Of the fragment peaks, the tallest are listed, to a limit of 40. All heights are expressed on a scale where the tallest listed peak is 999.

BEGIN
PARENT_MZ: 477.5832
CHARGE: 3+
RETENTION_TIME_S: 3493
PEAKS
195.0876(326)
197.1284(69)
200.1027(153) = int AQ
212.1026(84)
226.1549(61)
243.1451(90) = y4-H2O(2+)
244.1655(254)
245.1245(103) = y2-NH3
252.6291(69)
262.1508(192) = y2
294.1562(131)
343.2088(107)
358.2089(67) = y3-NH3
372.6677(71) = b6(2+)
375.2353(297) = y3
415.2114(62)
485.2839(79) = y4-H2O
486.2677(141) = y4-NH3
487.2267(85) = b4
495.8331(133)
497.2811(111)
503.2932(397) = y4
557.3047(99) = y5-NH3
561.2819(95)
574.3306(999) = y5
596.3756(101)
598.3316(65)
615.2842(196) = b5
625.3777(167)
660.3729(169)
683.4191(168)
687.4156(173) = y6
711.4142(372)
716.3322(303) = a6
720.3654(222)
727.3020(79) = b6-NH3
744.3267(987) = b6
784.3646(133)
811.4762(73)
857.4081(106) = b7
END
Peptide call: SNREQEIAQISR (prob. 0.99)
Mods: none; Elemental formula: C57H99N21O22; Calculated monoisotopic mass: 1429.7274 Da; Precursor error: +0.3 ppm; Bonds covered: 7 of 11; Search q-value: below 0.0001; Source protein: Replicative DNA helicase (dnaB, Q8KFW5); Protein positions: 349-360; Organism: Chlorobaculum tepidum; Observed mass: 1429.728 Da; Order not shown by the fragments: S1-E4, S11-R12

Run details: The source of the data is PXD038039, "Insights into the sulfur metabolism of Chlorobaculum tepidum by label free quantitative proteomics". Organism of origin: Chlorobaculum tepidum TLS. Conditions of this sample: material: whole cell lysate; time: 20 hours post incubation. The proteins underwent trypsin digestion. How were the ions fragmented? By HCD.